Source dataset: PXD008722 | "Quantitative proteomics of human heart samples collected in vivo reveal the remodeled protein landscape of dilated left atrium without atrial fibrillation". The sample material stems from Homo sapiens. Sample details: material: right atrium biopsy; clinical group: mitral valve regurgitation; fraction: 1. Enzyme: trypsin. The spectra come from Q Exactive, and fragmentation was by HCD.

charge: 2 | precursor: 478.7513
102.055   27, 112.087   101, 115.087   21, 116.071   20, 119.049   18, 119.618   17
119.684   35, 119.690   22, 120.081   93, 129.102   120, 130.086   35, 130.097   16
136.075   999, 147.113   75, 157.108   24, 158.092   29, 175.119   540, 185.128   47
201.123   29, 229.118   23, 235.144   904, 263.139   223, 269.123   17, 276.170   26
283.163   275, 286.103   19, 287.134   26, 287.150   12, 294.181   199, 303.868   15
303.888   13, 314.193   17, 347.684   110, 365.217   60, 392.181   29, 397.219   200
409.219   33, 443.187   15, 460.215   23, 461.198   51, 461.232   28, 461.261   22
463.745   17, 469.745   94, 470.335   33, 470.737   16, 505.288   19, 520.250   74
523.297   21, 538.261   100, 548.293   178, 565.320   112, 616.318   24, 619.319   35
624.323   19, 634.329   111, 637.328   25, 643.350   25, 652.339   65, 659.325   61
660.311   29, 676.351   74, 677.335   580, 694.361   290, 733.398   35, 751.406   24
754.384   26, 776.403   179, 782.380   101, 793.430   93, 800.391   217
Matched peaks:
ion	m/z
y1+	175.119
y4+	565.320
y4++	283.163
y5+	694.361
y5++	347.684
y6+	793.430
y6++	397.219
b2+	263.139
b3+	392.181
b6+	782.380
y1-H2O+	157.108
y1-NH3+	158.092
y2-NH3+	314.193
y3-NH3+	461.261
y4-NH3+	548.293
y5-H2O+	676.351
y5-NH3+	677.335
y6-NH3+	776.403
b4-H2O+	461.198
a2+	235.144
a6+	754.384
prec-H2O++	469.745
VE-CO internal	201.123
VE internal	229.118
ESFR internal	520.250
immonium E	102.055
immonium R-NH3	112.087
immonium F	120.081
immonium Y	136.075
Top hit: YVESFRR (confidence 75%)
Measured neutral mass: 955.488 Da